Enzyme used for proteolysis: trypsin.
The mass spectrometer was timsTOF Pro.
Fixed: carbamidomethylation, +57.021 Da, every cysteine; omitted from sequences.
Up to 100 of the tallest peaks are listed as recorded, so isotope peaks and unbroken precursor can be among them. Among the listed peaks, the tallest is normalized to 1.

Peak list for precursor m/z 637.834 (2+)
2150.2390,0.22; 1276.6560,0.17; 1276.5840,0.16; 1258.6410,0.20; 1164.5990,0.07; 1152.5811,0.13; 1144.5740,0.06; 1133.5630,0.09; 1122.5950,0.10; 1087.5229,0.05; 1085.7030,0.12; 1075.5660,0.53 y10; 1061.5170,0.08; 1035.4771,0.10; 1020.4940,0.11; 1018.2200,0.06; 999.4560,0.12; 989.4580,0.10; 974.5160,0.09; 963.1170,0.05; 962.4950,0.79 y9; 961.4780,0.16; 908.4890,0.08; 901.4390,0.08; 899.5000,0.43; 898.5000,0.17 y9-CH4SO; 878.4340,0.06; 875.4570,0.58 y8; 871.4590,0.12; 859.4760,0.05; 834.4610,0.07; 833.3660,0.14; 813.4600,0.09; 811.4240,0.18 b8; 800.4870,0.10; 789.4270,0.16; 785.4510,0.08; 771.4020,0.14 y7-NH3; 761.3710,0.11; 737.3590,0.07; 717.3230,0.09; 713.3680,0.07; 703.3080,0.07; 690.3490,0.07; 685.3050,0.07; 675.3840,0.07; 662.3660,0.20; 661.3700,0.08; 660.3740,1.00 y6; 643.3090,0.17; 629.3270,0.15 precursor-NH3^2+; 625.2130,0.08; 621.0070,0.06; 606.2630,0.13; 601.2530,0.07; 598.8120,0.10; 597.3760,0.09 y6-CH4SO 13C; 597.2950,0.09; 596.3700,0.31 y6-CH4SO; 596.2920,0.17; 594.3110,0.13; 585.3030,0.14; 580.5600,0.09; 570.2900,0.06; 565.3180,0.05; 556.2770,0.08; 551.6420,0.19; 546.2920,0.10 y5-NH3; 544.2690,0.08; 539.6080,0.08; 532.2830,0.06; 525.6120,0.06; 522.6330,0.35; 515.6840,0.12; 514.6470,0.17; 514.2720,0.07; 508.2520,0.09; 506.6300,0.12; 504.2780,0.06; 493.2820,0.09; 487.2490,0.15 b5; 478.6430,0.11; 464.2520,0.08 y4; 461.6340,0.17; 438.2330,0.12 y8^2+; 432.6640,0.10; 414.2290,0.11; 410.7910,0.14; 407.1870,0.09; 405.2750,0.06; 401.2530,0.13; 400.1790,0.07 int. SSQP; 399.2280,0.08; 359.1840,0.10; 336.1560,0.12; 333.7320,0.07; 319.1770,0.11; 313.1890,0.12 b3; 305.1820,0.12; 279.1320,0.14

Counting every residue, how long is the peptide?
12 amino acid residues.

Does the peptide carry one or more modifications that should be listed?
Yes, namely oxidation on M10.

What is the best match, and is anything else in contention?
{"AQISSQPVGM[Oxidation]LK": "99%"}

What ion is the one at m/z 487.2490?
At m/z 487.2490: b5, corresponding to the first 5 residues (AQISS), charge 1+.

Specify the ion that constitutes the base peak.
m/z: 660.3740 | Ion: y6 | Description: the last 6 residues (PVGMLK), charge 1+